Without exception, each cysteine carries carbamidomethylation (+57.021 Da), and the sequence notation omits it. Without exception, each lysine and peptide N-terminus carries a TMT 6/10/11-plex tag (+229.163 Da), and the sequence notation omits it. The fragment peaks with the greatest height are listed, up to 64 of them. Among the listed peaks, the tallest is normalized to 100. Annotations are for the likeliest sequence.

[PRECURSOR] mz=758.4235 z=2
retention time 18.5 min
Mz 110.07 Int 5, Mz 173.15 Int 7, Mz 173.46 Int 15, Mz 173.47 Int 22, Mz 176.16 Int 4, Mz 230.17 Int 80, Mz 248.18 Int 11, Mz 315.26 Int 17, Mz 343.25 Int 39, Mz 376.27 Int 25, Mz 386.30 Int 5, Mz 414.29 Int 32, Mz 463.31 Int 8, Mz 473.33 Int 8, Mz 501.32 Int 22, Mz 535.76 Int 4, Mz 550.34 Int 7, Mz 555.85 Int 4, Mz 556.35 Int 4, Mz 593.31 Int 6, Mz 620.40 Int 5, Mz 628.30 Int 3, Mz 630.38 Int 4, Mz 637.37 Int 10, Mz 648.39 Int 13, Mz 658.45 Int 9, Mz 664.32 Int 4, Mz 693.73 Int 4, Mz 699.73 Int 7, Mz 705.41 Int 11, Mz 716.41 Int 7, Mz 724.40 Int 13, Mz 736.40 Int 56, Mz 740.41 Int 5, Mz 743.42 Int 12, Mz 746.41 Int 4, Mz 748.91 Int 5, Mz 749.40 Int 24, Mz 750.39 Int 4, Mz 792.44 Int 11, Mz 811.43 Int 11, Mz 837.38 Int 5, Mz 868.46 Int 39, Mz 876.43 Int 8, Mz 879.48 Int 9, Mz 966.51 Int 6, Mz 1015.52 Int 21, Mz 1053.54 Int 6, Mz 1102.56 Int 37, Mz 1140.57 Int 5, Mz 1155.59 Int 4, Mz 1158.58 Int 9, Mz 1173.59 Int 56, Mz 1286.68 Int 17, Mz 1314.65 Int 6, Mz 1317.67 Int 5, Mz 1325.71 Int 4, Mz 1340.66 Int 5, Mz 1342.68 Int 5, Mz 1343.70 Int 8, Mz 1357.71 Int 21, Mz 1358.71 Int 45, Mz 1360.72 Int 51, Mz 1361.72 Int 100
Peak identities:
- 230.17: tag ion
- 315.26: a(1)
- 343.25: b(1)
- 376.27: y(1)
- 386.30: a(2)
- 414.29: b(2)
- 463.31: y(2)
- 473.33: a(3)
- 501.32: b(3)
- 550.34: y(3)
- 620.40: a(4)
- 630.38: b(4)-H2O
- 637.37: y(4)
- 648.39: b(4)
- 705.41: b(5)
- 724.40: y(5)
- 792.44: b(6)
- 811.43: y(6)
- 868.46: y(7)
- 879.48: b(7)
- 966.51: b(8)
- 1015.52: y(8)
- 1053.54: b(9)
- 1102.56: y(9)
- 1140.57: b(10)
- 1155.59: y(10)-H2O
- 1173.59: y(10)
Call: LASFGSSSSSK
Match confidence: very high
Lower-ranked matches: none found
Monoisotopic mass: 1514.8346 Da
Mass error: -1.4 ppm
Bonds covered: 10 of 10
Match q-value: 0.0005
Protein match: Zinc finger domain-containing protein (CTHT_0036810, G0S7M0)
Position in protein: 182-192
Taxon: Chaetomium thermophilum
Residues the ladder does not order: none

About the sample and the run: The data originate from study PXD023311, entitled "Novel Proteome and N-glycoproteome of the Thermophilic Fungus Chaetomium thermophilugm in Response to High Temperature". Taxonomy: Thermochaetoides thermophila. The sample: strain: CGMCC 3.17990; material: mycelium; medium: CCM medium; time: 3 days growth; temperature: 30, 50 and 55 °C mixed in one TMT set; fraction: 5. Digestion of the proteins employed trypsin. Run on Q Exactive Plus, fragmented with HCD.